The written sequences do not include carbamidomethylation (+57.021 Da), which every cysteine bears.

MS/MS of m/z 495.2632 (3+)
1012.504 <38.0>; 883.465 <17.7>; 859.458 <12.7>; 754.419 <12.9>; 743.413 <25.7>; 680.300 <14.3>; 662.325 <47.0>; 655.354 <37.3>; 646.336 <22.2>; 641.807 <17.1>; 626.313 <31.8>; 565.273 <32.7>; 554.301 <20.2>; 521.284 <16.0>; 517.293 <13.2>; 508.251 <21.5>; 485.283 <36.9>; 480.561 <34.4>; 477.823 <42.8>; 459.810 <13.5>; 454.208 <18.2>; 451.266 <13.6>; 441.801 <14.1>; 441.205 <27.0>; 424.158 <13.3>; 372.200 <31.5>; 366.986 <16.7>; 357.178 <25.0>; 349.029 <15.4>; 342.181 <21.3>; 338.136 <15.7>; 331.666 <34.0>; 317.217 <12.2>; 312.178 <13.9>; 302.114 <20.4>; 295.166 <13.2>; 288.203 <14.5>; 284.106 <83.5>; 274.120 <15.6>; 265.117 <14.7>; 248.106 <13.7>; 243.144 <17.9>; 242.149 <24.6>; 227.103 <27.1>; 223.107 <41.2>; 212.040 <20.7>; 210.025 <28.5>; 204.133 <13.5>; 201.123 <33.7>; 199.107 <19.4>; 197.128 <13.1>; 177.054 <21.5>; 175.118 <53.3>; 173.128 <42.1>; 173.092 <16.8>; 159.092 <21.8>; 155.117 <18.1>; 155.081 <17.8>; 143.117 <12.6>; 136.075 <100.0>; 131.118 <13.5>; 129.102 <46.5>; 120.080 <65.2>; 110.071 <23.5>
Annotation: 110.071: imm. H | 173.128: a2 | 175.118: y1 | 201.123: b2 | 312.178: y2 | 554.301: y4 | 655.354: y5 | 754.419: y6 | 883.465: y7 | 1012.504: y8
Shortlist:
1. LSTAVEEVTLEHR (confident, 99%)
Chemical formula: C63H106N18O23
Share of listed intensity explained: 18%
Bonds covered: 8 of 12
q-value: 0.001
Neutral mass: 1482.768 Da
Order taken from the database: L1-S2, T3-V5, L10-E11

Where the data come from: Sample: Arabidopsis thaliana. Sample details: genotype: PRR9:PRR9-GFP transgenic; material: seedlings; treatment: blue light 40 µmol m-2 s-1; time: 5 h blue light from ZT0 (ZT5); medium: MS medium with 3% sucrose; extract: GFP-Trap immunoprecipitation of PRR9-GFP, on-bead trypsin digest. The protein sample was treated with trypsin for digestion. Fragmentation: HCD; instrument: Orbitrap Fusion Lumos.